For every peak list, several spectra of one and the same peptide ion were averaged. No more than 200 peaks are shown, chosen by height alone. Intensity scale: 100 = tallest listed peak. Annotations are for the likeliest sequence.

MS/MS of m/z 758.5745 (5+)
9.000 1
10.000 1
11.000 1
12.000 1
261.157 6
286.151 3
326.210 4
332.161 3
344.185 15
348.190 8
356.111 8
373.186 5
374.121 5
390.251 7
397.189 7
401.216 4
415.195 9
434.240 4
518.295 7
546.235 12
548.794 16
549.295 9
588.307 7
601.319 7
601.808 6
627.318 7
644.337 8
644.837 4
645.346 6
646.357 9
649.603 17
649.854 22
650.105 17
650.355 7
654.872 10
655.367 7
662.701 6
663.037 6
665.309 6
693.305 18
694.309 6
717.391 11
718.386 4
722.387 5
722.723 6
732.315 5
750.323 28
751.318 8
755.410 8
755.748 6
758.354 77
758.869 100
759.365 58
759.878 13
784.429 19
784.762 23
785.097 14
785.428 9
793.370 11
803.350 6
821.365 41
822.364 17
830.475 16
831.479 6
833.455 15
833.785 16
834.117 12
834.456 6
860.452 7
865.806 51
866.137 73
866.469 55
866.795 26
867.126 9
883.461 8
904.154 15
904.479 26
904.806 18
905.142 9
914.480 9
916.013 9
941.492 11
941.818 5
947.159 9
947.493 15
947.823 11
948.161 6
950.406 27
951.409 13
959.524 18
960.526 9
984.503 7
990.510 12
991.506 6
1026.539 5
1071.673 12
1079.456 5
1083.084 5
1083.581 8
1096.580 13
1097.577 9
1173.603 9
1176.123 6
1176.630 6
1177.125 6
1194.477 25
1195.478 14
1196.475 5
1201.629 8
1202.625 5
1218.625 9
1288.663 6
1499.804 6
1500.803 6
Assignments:
y2 +NK	261.157
y3 +S	348.190
y5 +GL	518.295
y6 +Q	646.357
y7 +A	717.391
y8 +L	830.475
y9 +E	959.524
y10 +H	1096.580
y10++	548.794
y12++ +VL	654.872
y15++ +ELD	833.455
y18++ +TER	1026.539
y19++ +L	1083.084
y19+++	722.387
y20+++ +V	755.410
y21++ +S	1176.123
y21+++	784.429
y23+++ +PF	865.806
y24+++ +D	904.154
y25+++ +E	947.159
b2 +ER	286.151
b3 +E	415.195
b4 +M	546.235
b5 +F	693.305
b6 +G	750.323
b7 +A	821.365
b8 +E	950.406
b9 +E	1079.456
b10 +D	1194.477
b3-H2O	397.189
b6-H2O	732.315
b7-H2O	803.350
a5	665.309
a7	793.370
internal-PFS	332.161
internal-LTE	344.185
internal-EED-H2O	356.111
internal-EED	374.121
y10++ isotope	549.295
y12++ isotope	655.367
b5 isotope	694.309
y7 isotope	718.386
y19+++ isotope	722.723
b6 isotope	751.318
y20+++ isotope	755.748
y21+++ isotope	784.762
y21+++ 2nd isotope	785.097
y21+++ 3rd isotope	785.428
b7 isotope	822.364
y8 isotope	831.479
y23+++ isotope	866.137
y23+++ 2nd isotope	866.469
y23+++ 3rd isotope	866.795
y24+++ isotope	904.479
y24+++ 2nd isotope	904.806
y24+++ 3rd isotope	905.142
y25+++ isotope	947.493
y25+++ 2nd isotope	947.823
y25+++ 3rd isotope	948.161
b8 isotope	951.409
y9 isotope	960.526
y19++ isotope	1083.581
y10 isotope	1097.577
y21++ isotope	1176.630
y21++ 2nd isotope	1177.125
b10 isotope	1195.478
b10 2nd isotope	1196.475
Top candidate: EREMFGAEEDPFSVLTERELDVLHELAQGLSNK
Est. probability: 99%
Explained intensity: 61%
Cleavages seen: 23 of 32
From protein: Nitrate/nitrite response regulator protein NarP (narP, P31802)
Protein's organism: Escherichia coli
Stretches of unproven order: E1-R2, P11-F12, T16-R18, E19-D21, V22-L23, G29-L30, N32-K33

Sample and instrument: Source organism: Escherichia coli. Ions fragmented via HCD.